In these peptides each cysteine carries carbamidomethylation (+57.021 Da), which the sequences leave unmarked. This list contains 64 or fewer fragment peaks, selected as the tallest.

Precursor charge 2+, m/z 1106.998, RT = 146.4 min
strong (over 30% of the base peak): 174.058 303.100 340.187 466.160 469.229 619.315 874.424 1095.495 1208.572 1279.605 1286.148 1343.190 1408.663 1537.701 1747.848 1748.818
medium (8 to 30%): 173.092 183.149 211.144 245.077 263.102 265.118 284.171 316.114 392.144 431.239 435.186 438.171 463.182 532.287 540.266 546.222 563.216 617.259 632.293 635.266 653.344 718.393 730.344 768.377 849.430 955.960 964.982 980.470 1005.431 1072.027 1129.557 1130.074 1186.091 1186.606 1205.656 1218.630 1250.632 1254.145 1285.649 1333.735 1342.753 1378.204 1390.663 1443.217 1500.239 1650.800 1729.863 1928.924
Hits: {"(ac)-MEYPLEEALDMMVSTFHK": "confident"}
Explained intensity: 60% | Neutral mass: 2211.981 Da
Peak assignments: 174.058 = b1 | 183.149 = int PL-CO | 211.144 = int PL | 284.171 = y2 | 303.100 = b2 | 340.187 = int PLE | 431.239 = y3 | 438.171 = a3 | 466.160 = b3 | 469.229 = int PLEE | 532.287 = y4 | 540.266 = int PLEEA | 563.216 = b4 | 619.315 = y5 | 718.393 = y6 | 849.430 = y7 | 874.424 = y15^2 | 955.960 = y16^2 | 980.470 = y8 | 1005.431 = b8 | 1095.495 = y9 | 1208.572 = y10 | 1279.605 = y11 | 1390.663 = y12-H2O | 1408.663 = y12 | 1537.701 = y13 | 1650.800 = y14 | 1747.848 = y15

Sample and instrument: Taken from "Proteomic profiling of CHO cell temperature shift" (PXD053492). The sample was obtained from Cricetulus griseus. Conditions of this sample: strain: CHO-K1 (monoclonal antibody producing); material: cells; medium: SFM-II; treatment: temperature shift to 31 °C. Digestion of the proteins employed trypsin. Spectra from Orbitrap Eclipse, fragmentation method HCD.